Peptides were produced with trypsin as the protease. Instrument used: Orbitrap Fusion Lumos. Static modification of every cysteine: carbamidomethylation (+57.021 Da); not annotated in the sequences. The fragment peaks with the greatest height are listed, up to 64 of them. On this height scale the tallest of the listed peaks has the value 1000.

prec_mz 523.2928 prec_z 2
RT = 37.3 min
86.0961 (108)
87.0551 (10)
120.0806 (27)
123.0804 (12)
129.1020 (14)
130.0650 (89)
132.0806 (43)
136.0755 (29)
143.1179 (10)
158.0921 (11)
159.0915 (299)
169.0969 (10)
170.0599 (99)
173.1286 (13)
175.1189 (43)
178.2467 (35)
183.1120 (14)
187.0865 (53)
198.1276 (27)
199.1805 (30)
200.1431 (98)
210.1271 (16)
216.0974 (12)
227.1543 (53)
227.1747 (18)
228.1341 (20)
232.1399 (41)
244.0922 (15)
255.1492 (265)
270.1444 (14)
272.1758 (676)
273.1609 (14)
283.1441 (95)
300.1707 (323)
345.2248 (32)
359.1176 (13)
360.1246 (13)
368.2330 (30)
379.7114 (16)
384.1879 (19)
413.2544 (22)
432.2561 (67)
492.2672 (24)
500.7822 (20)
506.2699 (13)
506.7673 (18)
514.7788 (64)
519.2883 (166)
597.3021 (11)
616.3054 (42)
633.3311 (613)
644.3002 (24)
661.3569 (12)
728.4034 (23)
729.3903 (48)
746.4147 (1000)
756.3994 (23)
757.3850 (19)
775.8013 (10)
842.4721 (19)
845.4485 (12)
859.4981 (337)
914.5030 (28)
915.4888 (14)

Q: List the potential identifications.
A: WLINSSIGR
Assignment confidence: almost certain

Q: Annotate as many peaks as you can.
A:
imm. L/I: 86.0961
imm. N: 87.0551
y1-17: 158.0921
imm. W: 159.0915
y1: 175.1189
int. LI-28: 199.1805
int. LI: 227.1747
int. IN: 228.1341
y2: 232.1399
a2: 272.1758
b2: 300.1707
y3: 345.2248
b3: 413.2544
y4: 432.2561
prec-17(2+): 514.7788
y5: 519.2883
b5-17: 597.3021
y6-17: 616.3054
y6: 633.3311
y7-18: 728.4034
y7-17: 729.3903
y7: 746.4147
y8-17: 842.4721
y8: 859.4981

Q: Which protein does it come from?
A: Succinate dehydrogenase cytochrome b subunit (CLI71_01735, A0A0H5AYU7), residues 2 to 10 (not unique: other genes encoding it, 4).

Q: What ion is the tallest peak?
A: The m/z 746.4147 peak is y7, meaning the last 7 residues (INSSIGR), charge 1+.

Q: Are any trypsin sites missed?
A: The peptide contains none.

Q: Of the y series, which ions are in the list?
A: y1, y2, y3, y4, y5, y6, y7 and y8.